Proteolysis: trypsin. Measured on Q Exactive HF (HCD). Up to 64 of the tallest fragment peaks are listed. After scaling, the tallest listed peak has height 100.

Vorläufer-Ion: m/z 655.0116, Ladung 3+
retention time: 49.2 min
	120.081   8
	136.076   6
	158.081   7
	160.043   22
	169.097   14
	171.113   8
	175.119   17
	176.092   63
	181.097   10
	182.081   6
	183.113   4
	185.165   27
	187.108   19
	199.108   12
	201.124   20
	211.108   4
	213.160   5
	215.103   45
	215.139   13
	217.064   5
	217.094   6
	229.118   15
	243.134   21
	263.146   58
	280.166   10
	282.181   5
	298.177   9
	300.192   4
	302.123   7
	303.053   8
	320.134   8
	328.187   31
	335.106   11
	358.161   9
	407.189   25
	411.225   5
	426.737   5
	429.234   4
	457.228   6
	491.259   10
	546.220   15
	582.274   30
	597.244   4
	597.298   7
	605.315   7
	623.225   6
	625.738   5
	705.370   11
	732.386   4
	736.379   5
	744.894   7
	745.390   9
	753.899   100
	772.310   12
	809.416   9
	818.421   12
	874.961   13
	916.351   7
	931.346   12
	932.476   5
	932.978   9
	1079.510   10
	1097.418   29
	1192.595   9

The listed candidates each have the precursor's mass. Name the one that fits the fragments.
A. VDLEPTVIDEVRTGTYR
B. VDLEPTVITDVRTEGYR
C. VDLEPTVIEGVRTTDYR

A, namely VDLEPTVIDEVRTGTYR.

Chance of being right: 0.99
Ion assignments: imm(Y) 136.08, y1 175.12, a2 187.11, b2 215.10, internal PTV-H2O 280.17, internal PTV 298.18, a3 300.19, b3 328.19, internal DLE 358.16, y7^2 426.74, a4 429.23, b4 457.23, y8^2 491.26, y5 597.30, y10^2 605.32, y12^2 705.37, y13-H2O^2 744.89, y13-NH3^2 745.39, y13^2 753.90, y14-H2O^2 809.42, y14^2 818.42, y15^2 874.96, y16^2 932.48, y16^2 13C 932.98, y9-NH3 1079.51